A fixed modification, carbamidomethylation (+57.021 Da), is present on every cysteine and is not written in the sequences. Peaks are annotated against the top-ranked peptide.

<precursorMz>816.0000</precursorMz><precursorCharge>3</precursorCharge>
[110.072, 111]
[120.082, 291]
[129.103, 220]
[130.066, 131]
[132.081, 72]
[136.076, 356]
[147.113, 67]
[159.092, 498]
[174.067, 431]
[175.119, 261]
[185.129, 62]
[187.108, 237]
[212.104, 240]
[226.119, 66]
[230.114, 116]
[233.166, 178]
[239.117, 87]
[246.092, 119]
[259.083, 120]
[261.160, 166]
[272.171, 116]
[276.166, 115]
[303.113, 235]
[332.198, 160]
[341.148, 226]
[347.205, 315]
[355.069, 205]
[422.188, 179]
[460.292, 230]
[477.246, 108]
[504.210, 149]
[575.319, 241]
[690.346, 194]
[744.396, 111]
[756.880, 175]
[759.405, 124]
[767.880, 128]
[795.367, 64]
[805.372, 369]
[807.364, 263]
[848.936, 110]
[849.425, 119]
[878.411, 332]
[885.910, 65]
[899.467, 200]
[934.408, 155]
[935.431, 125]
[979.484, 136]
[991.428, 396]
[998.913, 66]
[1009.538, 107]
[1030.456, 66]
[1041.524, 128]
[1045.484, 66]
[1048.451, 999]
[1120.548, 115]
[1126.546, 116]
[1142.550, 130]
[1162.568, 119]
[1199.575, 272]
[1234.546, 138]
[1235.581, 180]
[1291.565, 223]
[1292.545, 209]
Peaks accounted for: 175.119 [y1 +R] | 276.166 [y2 +T] | 347.205 [y3 +A] | 460.292 [y4 +I] | 575.319 [y5 +D] | 690.346 [y6 +D] | 805.372 [y7 +D] | 934.408 [y8 +E] | 991.428 [y9 +G] | 1048.451 [y10 +G] | 1234.546 [y11 +W] | 1291.565 [y12 +G] | 1030.456 [y10-18] | 185.129 [internal IA] | 212.104 [internal PN] | 341.148 [internal PNE] | 504.210 [internal PNEY] | 120.082 [immonium F] | 136.076 [immonium Y] | 159.092 [immonium W]
Proposed peptides: {"M(+15.99)NGFPNEYWGWGGEDDDIATR": "50%", "MNGFPNEYW(+15.99)GWGGEDDDIATR": "35%", "anything else": "15%"}
From protein: Beta-1,4-galactosyltransferase 3 (B4GALT3, O60512); Location: 248-268; Taxon: Homo sapiens; Neutral mass: 2444.978 Da

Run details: The sample originates from Homo sapiens. Proteolysis: trypsin. Tandem mass spectra were obtained by HCD.